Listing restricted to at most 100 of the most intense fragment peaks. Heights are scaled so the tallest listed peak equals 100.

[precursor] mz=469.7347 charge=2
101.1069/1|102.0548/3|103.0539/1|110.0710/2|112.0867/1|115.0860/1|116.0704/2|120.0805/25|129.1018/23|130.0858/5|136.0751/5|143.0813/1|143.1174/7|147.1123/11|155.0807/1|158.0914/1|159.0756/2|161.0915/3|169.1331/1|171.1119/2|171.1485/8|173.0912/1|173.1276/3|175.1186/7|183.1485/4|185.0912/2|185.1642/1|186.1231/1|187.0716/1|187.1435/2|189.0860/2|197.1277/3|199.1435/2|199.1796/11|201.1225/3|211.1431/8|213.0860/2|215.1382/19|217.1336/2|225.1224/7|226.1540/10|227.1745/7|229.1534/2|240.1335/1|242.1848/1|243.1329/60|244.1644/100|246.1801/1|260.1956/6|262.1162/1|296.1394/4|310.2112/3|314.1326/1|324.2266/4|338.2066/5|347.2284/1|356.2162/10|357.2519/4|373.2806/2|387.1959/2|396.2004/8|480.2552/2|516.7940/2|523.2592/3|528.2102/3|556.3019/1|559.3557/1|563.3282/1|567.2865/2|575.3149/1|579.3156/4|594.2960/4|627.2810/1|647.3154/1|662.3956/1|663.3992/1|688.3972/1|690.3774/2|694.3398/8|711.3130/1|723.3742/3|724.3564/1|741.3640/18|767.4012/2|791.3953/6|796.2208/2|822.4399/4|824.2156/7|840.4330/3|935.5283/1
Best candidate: FPDTMTVK
Assignment confidence: 90%
Modified residues: none; Formula: C42H67N9O13S; Calculated mass: 937.4579 Da; Matched intensity: 20%; Bonds covered: 6 of 7; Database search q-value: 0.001; Neutral mass: 937.455 Da; Residues whose order the peaks leave open: T4-M5
Peak annotations: 147.11 y1, 246.18 y2, 347.23 y3, 579.32 y5, 694.34 y6, 791.40 y7, 396.20 y7^2, 129.10 y1-18, 130.09 y1-17, 229.15 y2-17, 387.20 y7-18^2, 217.13 a2, 101.11 K immonium, 120.08 F immonium

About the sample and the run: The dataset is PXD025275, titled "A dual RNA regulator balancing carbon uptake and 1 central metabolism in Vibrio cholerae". Sampled organism(s): Vibrio cholerae O1 biovar El Tor str. N16961. Recorded for this sample: material: cell lysate immunoprecipitate; genotype: wild type with SPA-tagged vcdP over-expression plasmid; treatment: anti-FLAG pull-down; medium: LB; time: mid-log phase. The proteins underwent trypsin digestion. Instrument: Q Exactive Plus; fragmentation: HCD.